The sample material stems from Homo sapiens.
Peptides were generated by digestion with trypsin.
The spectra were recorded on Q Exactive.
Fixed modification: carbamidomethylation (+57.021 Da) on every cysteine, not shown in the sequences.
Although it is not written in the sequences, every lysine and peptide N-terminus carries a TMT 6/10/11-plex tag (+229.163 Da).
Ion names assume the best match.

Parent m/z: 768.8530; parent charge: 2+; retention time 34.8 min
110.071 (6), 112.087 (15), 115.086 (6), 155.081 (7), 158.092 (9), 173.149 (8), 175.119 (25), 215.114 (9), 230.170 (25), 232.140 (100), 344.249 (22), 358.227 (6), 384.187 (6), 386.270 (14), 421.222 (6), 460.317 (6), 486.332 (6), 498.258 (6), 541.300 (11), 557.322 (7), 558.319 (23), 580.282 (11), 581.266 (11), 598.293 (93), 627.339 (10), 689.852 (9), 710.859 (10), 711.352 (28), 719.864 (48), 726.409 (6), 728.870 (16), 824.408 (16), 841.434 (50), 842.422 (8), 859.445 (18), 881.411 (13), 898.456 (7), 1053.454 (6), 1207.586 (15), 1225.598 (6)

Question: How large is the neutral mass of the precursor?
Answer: The value is 1535.691 Da, the product of (m/z − 1.00728) and 2.

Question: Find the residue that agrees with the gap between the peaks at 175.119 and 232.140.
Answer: The spacing comes out at 57.021. That corresponds to glycine (G), residue mass 57.021.

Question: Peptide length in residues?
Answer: The peptide has 12 residues.

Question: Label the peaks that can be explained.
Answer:
mz,ion
175.119,y1
232.140,y2
598.293,y6
386.270,b1
558.319,b3
158.092,y1-NH3
215.114,y2-NH3
580.282,y6-H2O
581.266,y6-NH3
881.411,y9-H3PO4
1053.454,y11-H3PO4
627.339,b4-H3PO4
726.409,b5-H3PO4
841.434,b6-H3PO4
421.222,b6-H3PO4^2
898.456,b7-H3PO4
498.258,b8-H3PO4^2
1207.586,b10-H3PO4
719.864,p-H3PO4^2
155.081,internal GP
112.087,immonium R-NH3
230.170,tag ion

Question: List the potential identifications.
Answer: RGDS[Phospho]VDGPPDGR - 0.99

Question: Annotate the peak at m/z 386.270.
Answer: You are looking at b1 at m/z 386.270, which corresponds to the first residue (R), charge 1+.

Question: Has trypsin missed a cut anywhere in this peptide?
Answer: Missed cleavage count: 1; located after R1.